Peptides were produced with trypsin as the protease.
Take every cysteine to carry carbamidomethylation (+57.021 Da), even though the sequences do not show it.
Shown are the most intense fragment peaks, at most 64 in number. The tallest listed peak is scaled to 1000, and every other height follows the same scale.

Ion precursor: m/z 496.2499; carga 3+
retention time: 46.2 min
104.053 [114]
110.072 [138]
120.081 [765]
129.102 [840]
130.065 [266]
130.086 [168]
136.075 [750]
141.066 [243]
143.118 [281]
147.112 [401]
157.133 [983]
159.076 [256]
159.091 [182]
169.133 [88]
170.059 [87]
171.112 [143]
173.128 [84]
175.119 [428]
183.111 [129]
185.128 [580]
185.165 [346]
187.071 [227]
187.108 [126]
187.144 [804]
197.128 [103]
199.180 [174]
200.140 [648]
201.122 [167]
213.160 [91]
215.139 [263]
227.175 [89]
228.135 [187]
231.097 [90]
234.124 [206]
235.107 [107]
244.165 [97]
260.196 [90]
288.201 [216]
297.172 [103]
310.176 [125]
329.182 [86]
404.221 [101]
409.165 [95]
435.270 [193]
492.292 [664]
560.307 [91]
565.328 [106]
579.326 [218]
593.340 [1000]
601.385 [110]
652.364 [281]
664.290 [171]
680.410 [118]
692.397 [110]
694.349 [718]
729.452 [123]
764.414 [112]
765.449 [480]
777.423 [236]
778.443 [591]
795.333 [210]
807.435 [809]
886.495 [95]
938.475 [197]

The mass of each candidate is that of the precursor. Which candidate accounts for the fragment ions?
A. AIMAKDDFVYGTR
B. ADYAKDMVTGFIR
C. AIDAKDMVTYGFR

The answer is B.

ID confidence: 99%
Fragment assignments:
y1	175.12
y2	288.20
y3	435.27
y4	492.29
y5	593.34
y5²⁺	297.17
y8	938.48
b2	187.07
b6	664.29
b7	795.33
a2	159.08
immonium M	104.05
immonium F	120.08
immonium Y	136.08